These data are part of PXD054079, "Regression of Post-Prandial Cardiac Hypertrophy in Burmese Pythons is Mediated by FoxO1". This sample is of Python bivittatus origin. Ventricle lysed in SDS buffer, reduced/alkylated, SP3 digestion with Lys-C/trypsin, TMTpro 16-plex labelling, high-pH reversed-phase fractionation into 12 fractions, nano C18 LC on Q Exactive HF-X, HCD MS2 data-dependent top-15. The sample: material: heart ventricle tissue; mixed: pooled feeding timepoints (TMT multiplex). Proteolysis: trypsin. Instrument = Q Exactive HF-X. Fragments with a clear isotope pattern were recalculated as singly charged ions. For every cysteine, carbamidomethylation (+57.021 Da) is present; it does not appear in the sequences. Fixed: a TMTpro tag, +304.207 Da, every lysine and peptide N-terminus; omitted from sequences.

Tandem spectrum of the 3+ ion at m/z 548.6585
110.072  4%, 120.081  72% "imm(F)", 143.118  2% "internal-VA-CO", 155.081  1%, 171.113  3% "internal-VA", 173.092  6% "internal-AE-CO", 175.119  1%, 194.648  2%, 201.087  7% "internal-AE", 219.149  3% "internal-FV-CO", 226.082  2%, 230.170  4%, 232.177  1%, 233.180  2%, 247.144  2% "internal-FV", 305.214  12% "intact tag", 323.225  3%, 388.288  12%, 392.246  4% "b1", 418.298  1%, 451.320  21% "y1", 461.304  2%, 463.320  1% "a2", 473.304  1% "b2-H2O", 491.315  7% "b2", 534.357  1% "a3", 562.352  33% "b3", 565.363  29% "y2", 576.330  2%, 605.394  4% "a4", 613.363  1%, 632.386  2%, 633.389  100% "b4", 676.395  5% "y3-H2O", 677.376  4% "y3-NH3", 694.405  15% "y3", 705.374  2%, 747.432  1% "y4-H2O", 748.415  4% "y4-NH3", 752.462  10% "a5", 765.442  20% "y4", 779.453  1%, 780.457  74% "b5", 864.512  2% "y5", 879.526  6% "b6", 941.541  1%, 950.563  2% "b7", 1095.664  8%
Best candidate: SVAAFVAENK [near certain, 99%]
Theoretical neutral mass: 1642.9540 Da; Backbone bonds with an ion: 9 of 9; Protein match: Apolipoprotein B-100 (APOB, A0A9F3QUS3); Position in protein: 2928-2937; Species: Python bivittatus; Measured neutral mass: 1642.954 Da; Order taken from the database: none